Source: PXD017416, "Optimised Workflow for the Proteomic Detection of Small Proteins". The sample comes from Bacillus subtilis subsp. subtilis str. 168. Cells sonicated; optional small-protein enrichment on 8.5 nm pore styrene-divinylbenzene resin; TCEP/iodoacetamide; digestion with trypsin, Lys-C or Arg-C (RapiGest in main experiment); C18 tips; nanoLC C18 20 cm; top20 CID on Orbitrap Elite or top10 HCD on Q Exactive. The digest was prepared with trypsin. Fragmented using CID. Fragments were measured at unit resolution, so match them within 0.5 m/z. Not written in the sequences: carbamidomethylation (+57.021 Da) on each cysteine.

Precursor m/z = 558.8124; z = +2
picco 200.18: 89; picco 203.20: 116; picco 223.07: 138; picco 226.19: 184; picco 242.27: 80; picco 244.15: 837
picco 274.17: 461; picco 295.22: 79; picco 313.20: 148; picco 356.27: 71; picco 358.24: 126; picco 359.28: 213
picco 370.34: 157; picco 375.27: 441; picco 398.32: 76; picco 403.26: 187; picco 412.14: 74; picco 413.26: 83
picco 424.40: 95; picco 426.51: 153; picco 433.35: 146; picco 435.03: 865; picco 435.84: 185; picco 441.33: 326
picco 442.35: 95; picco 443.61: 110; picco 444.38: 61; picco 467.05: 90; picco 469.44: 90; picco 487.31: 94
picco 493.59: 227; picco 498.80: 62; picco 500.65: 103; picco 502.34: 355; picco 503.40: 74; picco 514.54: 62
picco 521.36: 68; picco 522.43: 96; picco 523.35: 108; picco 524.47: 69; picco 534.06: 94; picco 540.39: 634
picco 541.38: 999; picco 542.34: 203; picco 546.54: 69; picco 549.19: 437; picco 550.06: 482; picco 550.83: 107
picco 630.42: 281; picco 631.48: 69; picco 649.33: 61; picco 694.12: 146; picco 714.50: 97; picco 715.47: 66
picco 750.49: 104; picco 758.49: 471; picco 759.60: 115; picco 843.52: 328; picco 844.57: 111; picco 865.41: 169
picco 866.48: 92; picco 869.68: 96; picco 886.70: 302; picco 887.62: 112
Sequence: MVQQKVEVR
Match confidence: secure, 99%
Mods: none
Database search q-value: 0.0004
From protein: HPr-like protein Crh (crh, O06976)
Species: Bacillus subtilis
Order not fixed by the main ion series: M1-V2, V8-R9
Annotated peaks:
mz,ion
203.20,a2
274.17,y2
359.28,b3
403.26,y3
487.31,b4
502.34,y4
503.40,y4 M+1
550.06,precursor-18(2+)
630.42,y5
631.48,y5 M+1
714.50,b6
758.49,y6
759.60,y6 M+1
843.52,b7
844.57,b7 M+1
886.70,y7
887.62,y7 M+1